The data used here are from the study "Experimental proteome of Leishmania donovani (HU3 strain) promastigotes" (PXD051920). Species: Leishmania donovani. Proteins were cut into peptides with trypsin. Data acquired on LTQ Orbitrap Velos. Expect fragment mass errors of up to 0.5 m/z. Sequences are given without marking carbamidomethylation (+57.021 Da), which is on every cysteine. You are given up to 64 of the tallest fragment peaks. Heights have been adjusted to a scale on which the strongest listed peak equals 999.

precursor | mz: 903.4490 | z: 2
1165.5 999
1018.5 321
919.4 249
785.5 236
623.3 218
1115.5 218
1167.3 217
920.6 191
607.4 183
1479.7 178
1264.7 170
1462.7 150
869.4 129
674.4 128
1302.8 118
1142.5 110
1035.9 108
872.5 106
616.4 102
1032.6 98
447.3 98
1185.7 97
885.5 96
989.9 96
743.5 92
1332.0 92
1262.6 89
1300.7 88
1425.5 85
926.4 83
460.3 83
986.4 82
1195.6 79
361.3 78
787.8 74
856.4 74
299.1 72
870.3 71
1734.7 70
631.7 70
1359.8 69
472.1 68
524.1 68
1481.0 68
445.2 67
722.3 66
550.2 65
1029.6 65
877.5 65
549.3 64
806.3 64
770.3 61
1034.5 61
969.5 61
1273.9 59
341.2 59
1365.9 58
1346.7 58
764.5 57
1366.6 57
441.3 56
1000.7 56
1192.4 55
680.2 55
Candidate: YYGGTVFVDMVENLAK - 90%
Modifications: none
Molecular formula: C83H124N18O25S
Matched intensity: 44%
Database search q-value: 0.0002
Measured neutral mass: 1804.883 Da
Matched peaks: a2+ = 299.1; b4+ = 441.3; y4+ = 445.2; y8++ = 460.3; b5-H2O+ = 524.1; b6-H2O+ = 623.3; y12-H2O++ = 674.4; b7-H2O+ = 770.3; b8-H2O+ = 869.4; b8-H2O+ M+1 = 870.3; y8+ = 919.4; y9+ = 1018.5; b10-H2O+ = 1115.5; y10+ = 1165.5; y11+ = 1264.7; y14-NH3+ = 1462.7; y14+ = 1479.7